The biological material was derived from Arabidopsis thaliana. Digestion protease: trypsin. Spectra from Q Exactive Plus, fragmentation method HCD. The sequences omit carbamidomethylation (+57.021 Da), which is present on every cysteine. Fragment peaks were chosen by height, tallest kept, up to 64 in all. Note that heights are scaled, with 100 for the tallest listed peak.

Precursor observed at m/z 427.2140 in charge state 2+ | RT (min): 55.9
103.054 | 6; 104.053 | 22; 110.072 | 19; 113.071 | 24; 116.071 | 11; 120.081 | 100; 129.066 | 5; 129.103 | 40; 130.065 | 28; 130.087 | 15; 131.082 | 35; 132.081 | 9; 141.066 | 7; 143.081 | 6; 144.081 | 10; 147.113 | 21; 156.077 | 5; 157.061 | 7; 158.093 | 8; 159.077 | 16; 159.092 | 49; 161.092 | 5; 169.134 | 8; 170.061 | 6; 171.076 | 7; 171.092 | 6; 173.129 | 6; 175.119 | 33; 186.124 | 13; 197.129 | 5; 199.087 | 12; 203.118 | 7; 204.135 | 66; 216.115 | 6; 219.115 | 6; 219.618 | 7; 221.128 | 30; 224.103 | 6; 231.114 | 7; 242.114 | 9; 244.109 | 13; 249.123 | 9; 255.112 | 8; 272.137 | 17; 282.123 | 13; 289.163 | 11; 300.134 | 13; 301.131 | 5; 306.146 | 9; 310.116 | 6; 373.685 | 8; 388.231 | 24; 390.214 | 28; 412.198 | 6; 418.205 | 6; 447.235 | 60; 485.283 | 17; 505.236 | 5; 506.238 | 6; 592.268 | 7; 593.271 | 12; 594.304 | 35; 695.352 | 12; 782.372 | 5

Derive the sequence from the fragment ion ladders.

With a charge of 2+, the precursor at m/z 427.2140 amounts to 852.413 Da as a neutral molecule.

y series, C-terminal end first, starting from the mass of water plus a proton (19.018):
y1 147.113: +128.095 = K
y2 204.135: +57.022 = G
y3 390.214: +186.079 = W
y4 447.235: +57.021 = G
y5 594.304: +147.069 = F
y6 695.352: +101.048 = T
The gap from the last y ion to the whole peptide (MH+) is 158.07, which corresponds to maybe A + S, or G + T; order not shown

Sequence with mass gaps: <158.07>TFGWGK.

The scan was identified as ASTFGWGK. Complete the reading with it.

158.07 = AS (calculated 158.069)
Peptide mass: 852.413 Da (calculated).

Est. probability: 99%
Fragment ions:
ion	m/z
imm F	120.081
y2+	204.135
y4+	447.235
imm W	159.092
y1-H2O+	129.103
a2+	131.082
y5+	594.304
int TF-CO	221.128
y3+	390.214
y1+	147.113
b2+	159.077
y1-NH3+	130.087
int GW	244.109
y2-H2O+	186.124
y6+	695.352
b3-H2O+	242.114
int TFG	306.146
int TF	249.123
b2-H2O+	141.066
int TF-H2O	231.114
int GW-CO	216.115
precursor-H2O++	418.205
int GWG	301.131